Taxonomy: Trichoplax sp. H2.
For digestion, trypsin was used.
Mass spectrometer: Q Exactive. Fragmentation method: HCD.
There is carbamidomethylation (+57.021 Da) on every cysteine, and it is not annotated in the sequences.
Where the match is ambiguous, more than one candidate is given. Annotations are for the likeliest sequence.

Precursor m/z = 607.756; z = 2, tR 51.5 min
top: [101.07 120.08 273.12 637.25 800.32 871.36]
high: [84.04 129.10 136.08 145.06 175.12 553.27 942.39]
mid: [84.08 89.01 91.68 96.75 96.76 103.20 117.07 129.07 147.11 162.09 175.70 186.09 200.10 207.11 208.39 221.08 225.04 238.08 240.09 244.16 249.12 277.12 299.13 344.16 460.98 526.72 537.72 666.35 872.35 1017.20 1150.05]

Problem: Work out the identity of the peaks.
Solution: 84.04 Imm-Q-NH3, 101.07 Imm-Q, 117.07 a2, 136.08 Imm-Y, 145.06 b2, 175.12 y1, 186.09 int. GQ, 200.10 int. QA, 273.12 b3, 344.16 b4, 637.25 y5, 800.32 y6, 871.36 y7, 942.39 y8

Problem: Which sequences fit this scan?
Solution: SGQAAYGNMCR
ID confidence: confident

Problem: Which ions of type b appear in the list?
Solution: b2, b3 and b4.

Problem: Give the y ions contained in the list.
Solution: y1, y5, y6, y7 and y8.

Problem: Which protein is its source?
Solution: Large ribosomal subunit protein uL4 C-terminal domain-containing protein (TRIADDRAFT_63312, B3RZ62, Trichoplax adhaerens), residues 64 to 74.

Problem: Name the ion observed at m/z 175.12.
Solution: Peak m/z 175.12 -> y1: the last residue (R), charge 1+.